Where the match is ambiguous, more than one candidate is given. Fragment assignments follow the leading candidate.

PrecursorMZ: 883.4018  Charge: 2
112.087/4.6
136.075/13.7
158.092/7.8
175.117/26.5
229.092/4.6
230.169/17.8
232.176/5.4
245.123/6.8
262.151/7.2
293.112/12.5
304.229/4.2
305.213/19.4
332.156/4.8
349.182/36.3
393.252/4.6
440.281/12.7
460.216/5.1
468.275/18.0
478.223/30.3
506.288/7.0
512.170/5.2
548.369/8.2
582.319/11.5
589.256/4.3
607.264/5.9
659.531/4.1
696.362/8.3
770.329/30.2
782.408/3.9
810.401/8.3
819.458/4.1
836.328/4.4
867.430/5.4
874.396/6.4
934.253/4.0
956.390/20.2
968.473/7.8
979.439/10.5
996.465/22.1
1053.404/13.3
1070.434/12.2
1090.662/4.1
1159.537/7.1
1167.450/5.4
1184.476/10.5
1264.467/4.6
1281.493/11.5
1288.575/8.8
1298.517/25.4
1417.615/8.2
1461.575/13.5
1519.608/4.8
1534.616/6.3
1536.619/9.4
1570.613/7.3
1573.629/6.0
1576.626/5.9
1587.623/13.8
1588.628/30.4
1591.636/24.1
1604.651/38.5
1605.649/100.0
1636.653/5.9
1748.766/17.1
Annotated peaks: 175.117 is y1 +R, 262.151 is y2 +S, 349.182 is y3 +S, 478.223 is y4 +E, 607.264 is y5 +E, 770.329 is y6 +Y, 956.390 is y8 +GE, 1070.434 is y9 +N, 1184.476 is y10 +N, 1298.517 is y11 +N, 468.275 is b1 +[TMTpro]-Y, 582.319 is b2 +N, 696.362 is b3 +N, 810.401 is b4 +N, 867.430 is b5 +G, 996.465 is b6 +E, 1159.537 is b7 +Y, 1288.575 is b8 +E, 1417.615 is b9 +E, 158.092 is y1-NH3, 245.123 is y2-NH3, 332.156 is y3-NH3, 460.216 is y4-H2O, 589.256 is y5-H2O, 1053.404 is y9-NH3, 1167.450 is y10-NH3, 1281.493 is y11-NH3, 979.439 is b6-NH3, 440.281 is a1, 782.408 is a4, 968.473 is a6, 874.396 is p-H2O 2+, 229.092 is int(NN), 293.112 is int(EY), 112.087 is imm(R-NH3), 136.075 is imm(Y), 305.213 is intact tag
Suggested sequence: [TMTpro]-YNNNGEYEESSR
Confidence: 99%
PTMs: a TMTpro tag on the N-terminus
Elemental formula: C67[13C]7H109N19[15N]2O29
Theoretical neutral mass: 1764.7876 Da
Mass error: +0.8 ppm
Cleavages seen: 11 of 11
Protein match: Phosphatidylinositol 3,4,5-trisphosphate-dependent Rac exchanger 1 protein (Prex1, Q69ZK0)
Protein positions: 1341-1352
Taxon: Mus musculus
Order taken from the database: none

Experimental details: The sample is from Mus musculus. Sample conditions: strain: C57BL/6J; genotype: wild type; mixed in run: ages 6, 15, 24 and 30 months. Peptides were produced with trypsin as the protease. The measurements were made on Orbitrap Fusion Lumos.